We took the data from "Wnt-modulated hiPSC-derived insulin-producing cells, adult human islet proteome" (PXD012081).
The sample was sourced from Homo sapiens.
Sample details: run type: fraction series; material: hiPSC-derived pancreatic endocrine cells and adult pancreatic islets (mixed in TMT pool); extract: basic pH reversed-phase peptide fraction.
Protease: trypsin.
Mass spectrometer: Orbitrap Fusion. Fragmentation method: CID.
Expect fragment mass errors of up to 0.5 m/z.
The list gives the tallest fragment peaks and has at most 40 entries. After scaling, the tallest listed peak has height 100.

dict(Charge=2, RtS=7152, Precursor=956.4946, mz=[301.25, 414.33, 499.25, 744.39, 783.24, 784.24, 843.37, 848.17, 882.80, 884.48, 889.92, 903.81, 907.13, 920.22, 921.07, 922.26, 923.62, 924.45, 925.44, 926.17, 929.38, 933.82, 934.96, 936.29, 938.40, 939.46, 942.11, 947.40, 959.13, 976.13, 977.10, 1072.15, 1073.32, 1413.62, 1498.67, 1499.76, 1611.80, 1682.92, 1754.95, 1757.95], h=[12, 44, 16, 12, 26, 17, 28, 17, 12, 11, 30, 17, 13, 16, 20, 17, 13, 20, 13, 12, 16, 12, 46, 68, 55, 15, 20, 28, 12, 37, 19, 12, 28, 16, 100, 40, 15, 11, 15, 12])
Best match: [+229.1629]-ALPYFDQGYEAPGVR
How sure: 0.75
Could also be: none of these 0.25
Precursor neutral mass: 1910.975 Da
Peak identities:
  499.25 y5
  848.17 y8
  976.13 y9
  1498.67 y13
  1611.80 y14
  301.25 b1
  414.33 b2
  936.29 b6
  1413.62 b10
  1073.32 y10-H2O
  947.40 p-H2O²⁺
  977.10 y9 iso1
  1499.76 y13 iso1